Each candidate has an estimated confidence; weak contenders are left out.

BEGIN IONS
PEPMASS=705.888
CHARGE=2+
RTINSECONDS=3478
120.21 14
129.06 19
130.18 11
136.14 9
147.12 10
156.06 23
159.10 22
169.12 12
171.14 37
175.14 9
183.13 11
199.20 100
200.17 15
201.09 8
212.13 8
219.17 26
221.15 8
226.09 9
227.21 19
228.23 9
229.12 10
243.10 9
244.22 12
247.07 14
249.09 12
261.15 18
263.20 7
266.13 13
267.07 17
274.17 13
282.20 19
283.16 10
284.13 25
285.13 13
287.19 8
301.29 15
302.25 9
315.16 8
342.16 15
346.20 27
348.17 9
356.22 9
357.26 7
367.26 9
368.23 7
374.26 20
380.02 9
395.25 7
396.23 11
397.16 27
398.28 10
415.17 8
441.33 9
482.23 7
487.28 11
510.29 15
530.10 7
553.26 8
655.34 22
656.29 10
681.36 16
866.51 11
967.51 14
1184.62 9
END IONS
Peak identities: y1-H2O+ 129.06, y1+ 147.12, W immonium 159.10, a2+ 199.20, b2+ 227.21, y2-H2O+ 243.10, y2+ 261.15, b3+ 342.16, y3-H2O+ 356.22, y3+ 374.26, y4+ 487.28, b4-H2O+ 510.29, y6+ 655.34, y6+ iso1 656.29, y8-NH3+ 866.51, y10+ 1184.62
Best candidate: LIDWNNPAIINK (0.99)
Theoretical neutral mass: 1409.7667 Da
Intensity explained: 34%
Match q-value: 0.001
From protein: Proteasome adapter and scaffold protein ECM29 (ECPAS, Q5VYK3)
Species: Homo sapiens
Observed mass: 1409.761 Da
Cleavage: one end was not made by the enzyme
Order taken from the database: W4-N6, P7-A8

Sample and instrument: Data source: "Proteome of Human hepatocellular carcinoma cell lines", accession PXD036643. Sample species: Homo sapiens. Cells lysed in T-PER with sonication, FASP trypsin digestion, high-pH reversed-phase tip fractionation into six fractions; nanoLC C18 80-min gradient on Orbitrap Fusion Lumos, DDA with HCD and ion-trap MS2. Sample conditions: run type: fraction series; strain: HCCLM3; material: cultured cells; health: hepatocellular carcinoma; medium: DMEM with 10% fetal bovine serum; extract: whole-cell lysate tryptic peptides, high-pH reversed-phase fractionated; fraction: 1. Enzyme used for proteolysis: trypsin. The spectra were recorded with HCD fragmentation. The fragment scans are low resolution (about ±0.5 m/z).